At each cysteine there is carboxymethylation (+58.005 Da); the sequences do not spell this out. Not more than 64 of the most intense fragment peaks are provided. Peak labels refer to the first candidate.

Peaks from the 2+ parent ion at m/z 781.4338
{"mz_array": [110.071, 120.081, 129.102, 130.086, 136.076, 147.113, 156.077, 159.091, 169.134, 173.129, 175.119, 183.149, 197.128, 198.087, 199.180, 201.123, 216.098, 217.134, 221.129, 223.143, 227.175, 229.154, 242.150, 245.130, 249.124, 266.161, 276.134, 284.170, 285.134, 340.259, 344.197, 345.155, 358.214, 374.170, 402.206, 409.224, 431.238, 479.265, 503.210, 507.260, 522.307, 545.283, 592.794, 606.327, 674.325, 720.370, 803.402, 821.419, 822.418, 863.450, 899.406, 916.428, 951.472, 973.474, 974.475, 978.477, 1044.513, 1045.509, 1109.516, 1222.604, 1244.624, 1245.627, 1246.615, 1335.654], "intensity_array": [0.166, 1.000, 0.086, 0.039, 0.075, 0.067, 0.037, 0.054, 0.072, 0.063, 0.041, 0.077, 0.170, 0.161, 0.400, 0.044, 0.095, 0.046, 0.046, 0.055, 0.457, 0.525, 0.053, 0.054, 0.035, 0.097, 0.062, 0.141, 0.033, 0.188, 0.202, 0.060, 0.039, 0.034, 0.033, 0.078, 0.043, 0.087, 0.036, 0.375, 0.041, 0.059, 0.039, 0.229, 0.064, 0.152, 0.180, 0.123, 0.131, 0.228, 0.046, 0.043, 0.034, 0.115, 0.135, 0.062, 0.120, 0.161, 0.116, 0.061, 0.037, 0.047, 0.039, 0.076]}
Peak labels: 147.113: y1 +K, 863.450: y7, 978.477: y8 +D, 1109.516: y9 +M, 1222.604: y10 +L, 227.175: b2 +LI, 340.259: b3 +I, 129.102: y1-H2O, 130.086: y1-NH3, 199.180: a2, 358.214: int ILM, 374.170: int PFE, 503.210: int PFEE, 120.081: imm F
Candidate peptides:
  LIILMDPFEETLK: secure, 99%
Modified residues: none | Monoisotopic mass: 1560.8473 Da | Precursor mass error: +3.7 ppm | Share of listed intensity explained: 36% | Backbone bonds with an ion: 6 of 12 | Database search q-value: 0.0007 | Measured neutral mass: 1560.853 Da

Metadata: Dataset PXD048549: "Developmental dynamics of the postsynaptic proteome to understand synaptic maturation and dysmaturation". The study's record names Callithrix jacchus and Mus musculus. Sample details: health: normal; time: adult; extract: postsynaptic density fraction. Proteolysis was carried out with trypsin. Fragment spectra were generated by HCD and measured on Q Exactive HF-X.